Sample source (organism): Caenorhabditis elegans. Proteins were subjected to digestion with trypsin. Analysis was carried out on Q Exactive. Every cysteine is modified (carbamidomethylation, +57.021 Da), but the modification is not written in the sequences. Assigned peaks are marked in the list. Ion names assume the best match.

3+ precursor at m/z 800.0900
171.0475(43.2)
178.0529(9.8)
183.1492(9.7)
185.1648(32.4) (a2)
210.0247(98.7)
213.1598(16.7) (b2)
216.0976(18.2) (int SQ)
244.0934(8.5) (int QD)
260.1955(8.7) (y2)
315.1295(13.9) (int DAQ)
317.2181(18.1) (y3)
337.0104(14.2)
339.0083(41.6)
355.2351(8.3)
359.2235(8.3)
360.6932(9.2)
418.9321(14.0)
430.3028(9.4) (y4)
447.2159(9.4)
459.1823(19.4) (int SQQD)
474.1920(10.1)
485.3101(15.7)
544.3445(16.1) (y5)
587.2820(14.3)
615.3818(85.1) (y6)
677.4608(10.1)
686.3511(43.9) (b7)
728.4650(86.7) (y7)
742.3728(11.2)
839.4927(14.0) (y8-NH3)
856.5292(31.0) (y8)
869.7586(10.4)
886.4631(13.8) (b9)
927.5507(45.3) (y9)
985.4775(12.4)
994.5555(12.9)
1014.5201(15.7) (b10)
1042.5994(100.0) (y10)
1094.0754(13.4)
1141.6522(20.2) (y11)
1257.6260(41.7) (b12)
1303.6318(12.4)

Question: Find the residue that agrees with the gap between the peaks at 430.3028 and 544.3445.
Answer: The peaks are 114.0417 apart, matching asparagine (N) with residue mass 114.0429.

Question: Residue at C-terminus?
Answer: Residue: lysine (K).

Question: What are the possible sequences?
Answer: VIGPDGFISQQDVDAQIANLGLK [near certain, 99%]

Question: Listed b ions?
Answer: b2, b7, b9, b10 and b12.

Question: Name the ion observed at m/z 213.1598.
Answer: That's b2 at m/z 213.1598, in other words the first 2 residues (VI), charge 1+.

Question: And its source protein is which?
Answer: thiosulfate sulfurtransferase (mpst-3, H9G340), residues 277 to 299.

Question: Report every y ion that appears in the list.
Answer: y2, y3, y4, y5, y6, y7, y8, y9, y10 and y11.